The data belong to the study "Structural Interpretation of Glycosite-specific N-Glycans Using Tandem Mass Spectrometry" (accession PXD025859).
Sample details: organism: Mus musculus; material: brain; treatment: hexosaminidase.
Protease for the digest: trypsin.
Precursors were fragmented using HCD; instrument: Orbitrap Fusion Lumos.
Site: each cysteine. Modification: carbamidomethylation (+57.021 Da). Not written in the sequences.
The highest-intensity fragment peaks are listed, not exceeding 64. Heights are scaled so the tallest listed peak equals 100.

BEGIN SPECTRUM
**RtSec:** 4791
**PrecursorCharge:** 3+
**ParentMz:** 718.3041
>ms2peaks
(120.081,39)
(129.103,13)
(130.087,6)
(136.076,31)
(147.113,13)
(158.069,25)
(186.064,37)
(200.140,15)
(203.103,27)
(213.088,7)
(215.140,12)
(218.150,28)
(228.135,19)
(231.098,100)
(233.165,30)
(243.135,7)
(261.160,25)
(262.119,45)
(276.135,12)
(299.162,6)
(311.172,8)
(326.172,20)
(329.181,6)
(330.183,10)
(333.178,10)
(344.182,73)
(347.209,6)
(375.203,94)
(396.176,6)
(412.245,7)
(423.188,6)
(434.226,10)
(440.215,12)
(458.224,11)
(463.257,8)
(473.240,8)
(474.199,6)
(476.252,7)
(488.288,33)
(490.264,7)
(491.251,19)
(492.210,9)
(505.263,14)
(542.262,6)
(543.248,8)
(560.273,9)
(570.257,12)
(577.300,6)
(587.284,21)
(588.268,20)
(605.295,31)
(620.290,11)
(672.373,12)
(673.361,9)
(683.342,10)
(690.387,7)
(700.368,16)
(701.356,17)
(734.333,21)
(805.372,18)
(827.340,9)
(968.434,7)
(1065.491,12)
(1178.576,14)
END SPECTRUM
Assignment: no peptide assigned